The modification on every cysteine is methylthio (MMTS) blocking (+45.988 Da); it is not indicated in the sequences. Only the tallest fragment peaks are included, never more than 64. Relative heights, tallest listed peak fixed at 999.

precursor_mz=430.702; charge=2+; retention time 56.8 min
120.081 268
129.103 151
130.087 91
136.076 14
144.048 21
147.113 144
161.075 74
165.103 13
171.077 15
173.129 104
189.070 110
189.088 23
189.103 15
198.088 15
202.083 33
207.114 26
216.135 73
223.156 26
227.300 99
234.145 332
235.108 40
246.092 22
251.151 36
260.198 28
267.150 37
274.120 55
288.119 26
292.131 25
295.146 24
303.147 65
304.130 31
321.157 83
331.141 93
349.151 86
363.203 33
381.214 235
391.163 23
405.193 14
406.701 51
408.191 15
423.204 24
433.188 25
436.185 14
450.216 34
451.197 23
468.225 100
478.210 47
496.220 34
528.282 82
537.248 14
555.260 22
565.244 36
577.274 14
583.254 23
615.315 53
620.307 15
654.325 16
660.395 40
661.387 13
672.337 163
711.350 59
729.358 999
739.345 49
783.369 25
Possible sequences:
* MGGSFFSK [very strong, 99%]
Calculated monoisotopic mass: 859.3898 Da
Matched intensity: 70%
Bond coverage: 7 of 7
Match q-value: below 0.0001
Residues the ladder does not order: none
Matched peaks:
y7: 729.358
y2: 234.145
immonium F: 120.081
y3: 381.214
y6: 672.337
y1-H2O: 129.103
y1: 147.113
b2: 189.070
y1-NH3: 130.087
internal-GGSF: 349.151
y4: 528.282
a2: 161.075
y2-H2O: 216.135
y7-H2O: 711.350
internal-GSF-H2O: 274.120
y5: 615.315
internal-SF: 235.108
internal-FF-CO: 267.150
internal-GGS: 202.083
y3-H2O: 363.203
internal-SF-CO: 207.114
internal-GSF: 292.131
internal-FF: 295.146
b3: 246.092
y6-H2O: 654.325

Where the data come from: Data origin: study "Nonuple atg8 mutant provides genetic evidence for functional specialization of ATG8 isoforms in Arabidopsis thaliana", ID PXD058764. The analysed material came from Arabidopsis thaliana. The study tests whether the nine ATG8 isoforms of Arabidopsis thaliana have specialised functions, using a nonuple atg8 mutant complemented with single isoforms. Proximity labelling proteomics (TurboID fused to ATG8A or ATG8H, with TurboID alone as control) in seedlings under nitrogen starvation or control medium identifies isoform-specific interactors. The sample: strain: Col-0; material: seedlings, 7-day-old; extract: streptavidin pull-down of biotinylated proteins, on-bead trypsin digest. The peptides result from digestion with trypsin. Spectra from Orbitrap Exploris 480, fragmentation method HCD.